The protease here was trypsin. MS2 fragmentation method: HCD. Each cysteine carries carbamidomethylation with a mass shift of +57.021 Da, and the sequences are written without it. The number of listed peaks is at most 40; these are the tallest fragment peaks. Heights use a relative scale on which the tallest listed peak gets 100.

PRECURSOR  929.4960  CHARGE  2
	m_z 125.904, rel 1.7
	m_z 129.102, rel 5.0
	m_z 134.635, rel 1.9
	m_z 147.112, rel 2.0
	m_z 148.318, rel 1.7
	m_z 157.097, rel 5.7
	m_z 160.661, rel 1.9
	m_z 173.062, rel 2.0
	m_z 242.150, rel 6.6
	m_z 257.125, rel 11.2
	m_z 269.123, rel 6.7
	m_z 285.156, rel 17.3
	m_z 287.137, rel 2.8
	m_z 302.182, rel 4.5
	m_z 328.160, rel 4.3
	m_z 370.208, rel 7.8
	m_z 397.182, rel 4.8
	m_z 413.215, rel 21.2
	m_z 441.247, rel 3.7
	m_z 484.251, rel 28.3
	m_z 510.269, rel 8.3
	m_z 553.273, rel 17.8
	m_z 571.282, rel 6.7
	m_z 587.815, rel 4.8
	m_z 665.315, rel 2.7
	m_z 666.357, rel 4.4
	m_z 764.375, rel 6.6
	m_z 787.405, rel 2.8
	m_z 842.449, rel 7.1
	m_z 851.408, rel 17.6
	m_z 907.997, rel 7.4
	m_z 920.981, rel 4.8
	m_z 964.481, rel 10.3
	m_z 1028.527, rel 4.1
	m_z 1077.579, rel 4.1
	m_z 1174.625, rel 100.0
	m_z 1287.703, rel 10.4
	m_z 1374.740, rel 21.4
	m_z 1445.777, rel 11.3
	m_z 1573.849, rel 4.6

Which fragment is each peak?
129.102 -> a1, 147.112 -> y1, 157.097 -> b1, 257.125 -> internal QQ, 269.123 -> internal QAS-H2O, 285.156 -> b2, 287.137 -> internal QAS, 328.160 -> internal QQA, 413.215 -> b3, 484.251 -> b4, 553.273 -> b5-H2O, 571.282 -> b5, 587.815 -> y10^2, 666.357 -> b6-H2O, 764.375 -> y6, 842.449 -> y15-H2O^2, 851.408 -> y7, 920.981 -> precursor-NH3^2, 964.481 -> y8, 1077.579 -> y9, 1174.625 -> y10, 1287.703 -> y11, 1374.740 -> y12, 1445.777 -> y13, 1573.849 -> y14

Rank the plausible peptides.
{"[Carbamyl]-LQQASLPLLSNTNCKK": "85%"}

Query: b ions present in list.
b1, b2, b3, b4 and b5.

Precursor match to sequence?
Taking 929.4962 as the calculated m/z, the error equals -0.2 ppm.

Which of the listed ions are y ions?
y1, y6, y7, y8, y9, y10, y11, y12, y13 and y14.